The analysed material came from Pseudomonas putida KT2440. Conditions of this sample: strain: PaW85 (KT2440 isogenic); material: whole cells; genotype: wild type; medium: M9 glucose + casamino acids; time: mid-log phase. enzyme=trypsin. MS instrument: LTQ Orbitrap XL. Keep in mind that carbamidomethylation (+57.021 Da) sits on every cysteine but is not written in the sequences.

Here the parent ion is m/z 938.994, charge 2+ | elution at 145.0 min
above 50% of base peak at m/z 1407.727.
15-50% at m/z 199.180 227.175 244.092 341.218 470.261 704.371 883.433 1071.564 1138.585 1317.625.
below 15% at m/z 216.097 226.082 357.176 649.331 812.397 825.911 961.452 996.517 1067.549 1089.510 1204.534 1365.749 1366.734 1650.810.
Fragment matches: 649.331 y6, 812.397 y7 +Y, 883.433 y8 +A, 996.517 y9 +L, 1067.549 y10 +A, 1138.585 y11 +A, 1407.727 y14 +PTA, 704.371 y14^2, 1650.810 y16 +NE, 825.911 y16^2, 227.175 b2 +II, 341.218 b3 +N, 470.261 b4 +E, 199.180 a2, 216.097 internal NE-CO, 226.082 internal NE-H2O, 244.092 internal NE, 357.176 internal INE
Proposed peptide: IINEPTAAALAYGMDKAK
ID confidence: 99%
Runners-up: -
Modified residues: none
Formula: C83H137N21O26S
Monoisotopic mass: 1875.9764 Da
Explained intensity: 81%
Species: Pseudomonas putida
Measured neutral mass: 1875.973 Da